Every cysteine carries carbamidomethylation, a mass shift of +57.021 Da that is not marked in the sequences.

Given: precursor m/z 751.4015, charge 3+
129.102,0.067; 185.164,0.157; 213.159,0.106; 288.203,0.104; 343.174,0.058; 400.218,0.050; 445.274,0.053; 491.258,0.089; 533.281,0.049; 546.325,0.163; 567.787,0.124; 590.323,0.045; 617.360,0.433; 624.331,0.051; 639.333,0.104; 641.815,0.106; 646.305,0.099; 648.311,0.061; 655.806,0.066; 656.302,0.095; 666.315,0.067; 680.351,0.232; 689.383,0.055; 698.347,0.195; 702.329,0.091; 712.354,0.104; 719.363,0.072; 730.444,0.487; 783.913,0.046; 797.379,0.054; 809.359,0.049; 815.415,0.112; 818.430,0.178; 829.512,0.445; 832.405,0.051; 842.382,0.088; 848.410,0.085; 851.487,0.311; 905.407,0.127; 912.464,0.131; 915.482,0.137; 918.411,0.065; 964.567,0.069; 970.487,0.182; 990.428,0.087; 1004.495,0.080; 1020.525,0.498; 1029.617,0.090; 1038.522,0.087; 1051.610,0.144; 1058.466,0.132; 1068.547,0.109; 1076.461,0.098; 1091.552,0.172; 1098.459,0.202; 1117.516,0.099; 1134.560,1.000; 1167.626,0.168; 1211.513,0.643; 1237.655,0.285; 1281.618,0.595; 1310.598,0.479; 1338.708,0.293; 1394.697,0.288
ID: VLTDEKEVTADSIVIATGAVAK with a sodium ion in place of a proton (+21.982 Da); the site is not settled
ID confidence: probable, 90%
Explained peaks: y5 = 445.27; y6 = 546.33; y7 = 617.36; y8 = 730.44; y9 = 829.51; y11 = 1029.62; y13 = 1237.66; y14 = 1338.71; y16^2 = 783.91; y20^2 = 1020.53; b2 = 213.16; b7 = 815.42; b12 = 1310.60; b12^2 = 655.81; b13^2 = 712.35; b15^2 = 818.43; y1-H2O = 129.10; b10-H2O = 1068.55; a2 = 185.16; b12^2 isotope = 656.30

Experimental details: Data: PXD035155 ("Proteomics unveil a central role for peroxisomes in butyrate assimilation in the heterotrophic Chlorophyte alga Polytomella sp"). The sample was prepared from Polytomella sp. SAG 198.80. The study asks which metabolic pathways let the non-photosynthetic green alga Polytomella sp. assimilate butyrate, a volatile fatty acid found in dark fermentation effluents. Cells were grown on acetate or butyrate at 1 gC/L, sampled in exponential phase and compared by label-free quantitative proteomics, with three biological replicates per carbon source. Sample conditions: strain: SAG 198.80; material: cells; medium: HBP medium with butyrate (1 gC/L); time: exponential growth phase. Digestion enzyme: trypsin. Mass spectrometer: Q Exactive HF.